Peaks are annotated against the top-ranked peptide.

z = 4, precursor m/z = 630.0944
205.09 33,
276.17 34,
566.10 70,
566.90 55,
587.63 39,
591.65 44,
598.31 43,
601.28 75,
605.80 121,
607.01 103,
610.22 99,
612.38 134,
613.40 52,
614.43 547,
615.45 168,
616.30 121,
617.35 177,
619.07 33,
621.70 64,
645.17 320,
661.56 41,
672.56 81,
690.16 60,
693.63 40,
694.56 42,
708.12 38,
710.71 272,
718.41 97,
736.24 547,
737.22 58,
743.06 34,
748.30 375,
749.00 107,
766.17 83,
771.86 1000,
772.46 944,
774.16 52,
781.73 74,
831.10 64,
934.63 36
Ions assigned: 771.86 is y_21(3+), 748.30 is y_20(3+), 645.17 is y_12(2+), 710.71 is y_19(3+), 672.56 is y_18(3+), 694.56 is y_13(2+), 693.63 is b_13(2+), 934.63 is y_8, 276.17 is b_3, 205.09 is b_2
Proposed peptide: GM[+15.9949]ALNLERDNVGVVVFGNDKLIK
Reliability: very high
Other candidates: n/a
PTMs: oxidation on M2
Formula: C110H185N31O34S
Error: +2.5 ppm
Share of listed intensity explained: 35%
Order not fixed by the main ion series: G1-M2, L6-N10, G12-V13, F16-K23

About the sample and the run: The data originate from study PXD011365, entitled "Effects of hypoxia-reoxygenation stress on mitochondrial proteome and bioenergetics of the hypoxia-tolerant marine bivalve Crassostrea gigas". The analysed material came from Magallana gigas. Sample details: material: gill mitochondria. The peptides result from digestion with trypsin. How were the ions fragmented? By CID. Fragment tolerance: 0.5 m/z.